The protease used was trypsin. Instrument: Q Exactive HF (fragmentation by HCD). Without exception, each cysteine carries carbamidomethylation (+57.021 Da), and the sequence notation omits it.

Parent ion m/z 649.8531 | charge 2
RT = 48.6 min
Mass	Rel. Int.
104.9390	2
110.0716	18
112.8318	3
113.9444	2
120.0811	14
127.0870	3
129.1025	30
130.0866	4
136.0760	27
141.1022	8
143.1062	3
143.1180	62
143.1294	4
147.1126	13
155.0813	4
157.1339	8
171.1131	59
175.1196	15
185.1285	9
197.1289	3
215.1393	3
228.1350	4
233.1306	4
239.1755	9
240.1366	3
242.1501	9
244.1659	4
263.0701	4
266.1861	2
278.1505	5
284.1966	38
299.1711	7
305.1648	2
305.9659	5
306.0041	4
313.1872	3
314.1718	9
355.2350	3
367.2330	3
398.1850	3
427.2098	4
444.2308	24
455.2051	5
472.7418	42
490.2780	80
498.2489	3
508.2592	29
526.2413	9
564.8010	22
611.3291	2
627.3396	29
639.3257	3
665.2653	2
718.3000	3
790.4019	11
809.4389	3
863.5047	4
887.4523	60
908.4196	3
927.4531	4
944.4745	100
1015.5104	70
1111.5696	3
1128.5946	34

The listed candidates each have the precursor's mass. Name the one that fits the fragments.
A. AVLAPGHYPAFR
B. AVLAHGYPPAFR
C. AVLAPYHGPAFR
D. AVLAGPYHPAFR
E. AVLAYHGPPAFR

Which one? D, AVLAGPYHPAFR. b and y ion matches: 13 for A, 12 for B, 12 for C, 16 for D and 12 for E.

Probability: 99%
Marked peaks: 175.1196 y1; 490.2780 y4; 627.3396 y5; 790.4019 y6; 887.4523 y7; 444.2308 y7^2+; 944.4745 y8; 472.7418 y8^2+; 1015.5104 y9; 508.2592 y9^2+; 1128.5946 y10; 564.8010 y10^2+; 171.1131 b2; 284.1966 b3; 355.2350 b4; 809.4389 b8; 305.1648 y2-17; 927.4531 y8-17; 1111.5696 y10-17; 266.1861 b3-18; 143.1180 a2; 127.0870 int(GP-28); 155.0813 int(GP); 157.1339 int(LA-28); 185.1285 int(LA); 242.1501 int(LAG); 398.1850 int(PYH); 455.2051 int(GPYH); 110.0716 imm H; 120.0811 imm F; 136.0760 imm Y